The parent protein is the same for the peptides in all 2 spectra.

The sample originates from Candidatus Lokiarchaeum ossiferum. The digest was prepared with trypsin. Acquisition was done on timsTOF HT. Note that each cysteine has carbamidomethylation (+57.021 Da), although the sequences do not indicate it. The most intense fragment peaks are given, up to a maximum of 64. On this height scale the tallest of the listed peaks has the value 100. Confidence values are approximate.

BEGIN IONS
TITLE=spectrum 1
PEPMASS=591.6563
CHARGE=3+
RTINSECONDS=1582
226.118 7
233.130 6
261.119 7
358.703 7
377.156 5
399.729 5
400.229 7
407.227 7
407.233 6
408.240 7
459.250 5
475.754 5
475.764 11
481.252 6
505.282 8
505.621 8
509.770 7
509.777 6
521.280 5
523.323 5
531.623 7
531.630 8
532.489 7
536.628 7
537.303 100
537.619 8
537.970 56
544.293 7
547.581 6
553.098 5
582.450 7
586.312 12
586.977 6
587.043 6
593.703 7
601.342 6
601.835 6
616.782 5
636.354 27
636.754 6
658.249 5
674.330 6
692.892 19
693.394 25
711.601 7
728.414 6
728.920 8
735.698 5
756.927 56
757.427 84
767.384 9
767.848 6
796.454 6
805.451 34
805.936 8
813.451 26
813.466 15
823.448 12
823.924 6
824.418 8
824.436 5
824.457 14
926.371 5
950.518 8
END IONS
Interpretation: YPGAIAIHHPNVAEKR (confidence 99%)
Marked peaks: 358.70 y_6^2, 813.45 y_7, 407.23 y_7^2, 950.52 y_8, 475.76 y_8^2, 544.29 y_9^2, 636.35 y_11^2, 692.89 y_12^2, 728.41 y_13^2, 756.93 y_14^2, 805.45 y_15^2, 537.30 y_15^3, 261.12 b_2, 823.45 b_8, 586.31 b_11^2, 796.45 y_15-H2O^2, 233.13 a_2, 226.12 internal PGA, 459.25 internal AIHH, 523.32 internal PGAIAI, 693.39 y_12^2 13C, 728.92 y_13^2 13C, 757.43 y_14^2 13C

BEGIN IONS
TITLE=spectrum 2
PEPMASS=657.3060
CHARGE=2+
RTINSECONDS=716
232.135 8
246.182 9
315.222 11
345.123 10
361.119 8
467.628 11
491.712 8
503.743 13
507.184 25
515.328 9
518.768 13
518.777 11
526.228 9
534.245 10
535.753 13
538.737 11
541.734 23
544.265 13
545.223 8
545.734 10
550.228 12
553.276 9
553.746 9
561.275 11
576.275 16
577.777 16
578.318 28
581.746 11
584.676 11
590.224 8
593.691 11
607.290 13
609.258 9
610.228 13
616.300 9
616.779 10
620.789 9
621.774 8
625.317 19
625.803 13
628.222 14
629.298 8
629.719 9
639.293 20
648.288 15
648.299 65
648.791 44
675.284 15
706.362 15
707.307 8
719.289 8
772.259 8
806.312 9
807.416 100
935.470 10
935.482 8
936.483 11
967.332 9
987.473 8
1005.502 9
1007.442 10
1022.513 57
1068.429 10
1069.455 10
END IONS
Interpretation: GSM(ox)SQTQSGSTVK (confidence 99%)
Marked peaks: 246.18 y_2, 578.32 y_6, 706.36 y_7, 807.42 y_8, 935.48 y_9, 1022.51 y_10, 507.18 b_5, 1068.43 b_11, 1005.50 y_10-NH3, 576.28 y_11-H2O^2, 361.12 b_4-H2O, 590.22 b_6-H2O, 806.31 b_8-NH3, 648.30 precursor-H2O^2, 648.79 precursor-NH3^2

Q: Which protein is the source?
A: Protease 1 (P15636, Achromobacter lyticus).

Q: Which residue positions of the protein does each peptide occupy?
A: GSMSQTQSGSTVK (299-311), YPGAIAIHHPNVAEKR (346-361).

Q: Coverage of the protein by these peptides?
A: They account for 29 of the protein's 653 residues (4%).